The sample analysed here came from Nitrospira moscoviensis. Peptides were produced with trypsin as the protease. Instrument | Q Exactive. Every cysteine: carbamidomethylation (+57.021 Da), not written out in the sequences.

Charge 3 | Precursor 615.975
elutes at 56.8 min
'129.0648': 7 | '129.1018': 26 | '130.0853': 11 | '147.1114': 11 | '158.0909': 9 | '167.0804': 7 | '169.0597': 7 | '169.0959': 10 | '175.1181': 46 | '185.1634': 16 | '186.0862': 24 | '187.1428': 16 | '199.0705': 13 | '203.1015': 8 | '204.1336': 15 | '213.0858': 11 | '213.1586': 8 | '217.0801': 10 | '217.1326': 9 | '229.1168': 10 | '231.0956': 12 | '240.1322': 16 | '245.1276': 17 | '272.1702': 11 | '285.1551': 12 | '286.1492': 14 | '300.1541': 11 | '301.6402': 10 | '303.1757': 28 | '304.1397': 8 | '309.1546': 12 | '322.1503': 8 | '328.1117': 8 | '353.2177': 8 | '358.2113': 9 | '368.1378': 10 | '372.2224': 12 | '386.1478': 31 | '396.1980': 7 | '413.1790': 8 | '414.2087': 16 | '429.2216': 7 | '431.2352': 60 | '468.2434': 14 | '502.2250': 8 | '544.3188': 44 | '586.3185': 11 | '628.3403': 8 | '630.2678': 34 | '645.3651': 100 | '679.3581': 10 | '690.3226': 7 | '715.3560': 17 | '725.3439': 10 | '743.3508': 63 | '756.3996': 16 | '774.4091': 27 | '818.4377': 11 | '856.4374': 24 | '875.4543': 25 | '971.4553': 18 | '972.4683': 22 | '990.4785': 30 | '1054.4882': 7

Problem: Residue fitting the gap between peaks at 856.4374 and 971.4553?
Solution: gap=115.0179; residue=aspartate (D); residue mass=115.0269

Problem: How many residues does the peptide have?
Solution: A total of 15 residues.

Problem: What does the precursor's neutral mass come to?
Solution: 1844.903 Da, calculated as (m/z − 1.00728) × 3.

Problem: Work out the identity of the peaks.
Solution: [(175.1181, "y1 +R"), (303.1757, "y2 +Q"), (431.2352, "y3 +Q"), (544.3188, "y4 +L"), (645.3651, "y5 +T"), (774.4091, "y6 +E"), (875.4543, "y7 +T"), (990.4785, "y8 +D"), (386.1478, "b3 +M(ox)TH"), (630.2678, "b5 +PF"), (743.3508, "b6 +L"), (856.4374, "b7 +I"), (971.4553, "b8 +D"), (158.0909, "y1-NH3"), (286.1492, "y2-NH3"), (414.2087, "y3-NH3"), (628.3403, "y5-NH3"), (756.3996, "y6-H2O"), (429.2216, "y7-H2O++"), (972.4683, "y8-H2O"), (322.1503, "b3-CH4SO"), (368.1378, "b3-H2O"), (679.3581, "b6-CH4SO"), (725.3439, "b6-H2O"), (1054.4882, "b9-H2O"), (715.3560, "a6"), (199.0705, "int DT-H2O"), (203.1015, "int TE-CO"), (213.0858, "int TE-H2O"), (217.0801, "int DT"), (217.1326, "int PF-CO"), (229.1168, "int ID"), (231.0956, "int TE"), (245.1276, "int PF"), (358.2113, "int PFL"), (586.3185, "int PFLID")]

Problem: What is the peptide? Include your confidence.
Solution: M(ox)THPFLIDTETLQQR (99%)

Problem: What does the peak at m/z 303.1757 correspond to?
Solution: At m/z 303.1757 the ion is y2, which denotes the last 2 residues (QR), charge 1+.

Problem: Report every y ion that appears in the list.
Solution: y1, y2, y3, y4, y5, y6, y7 and y8.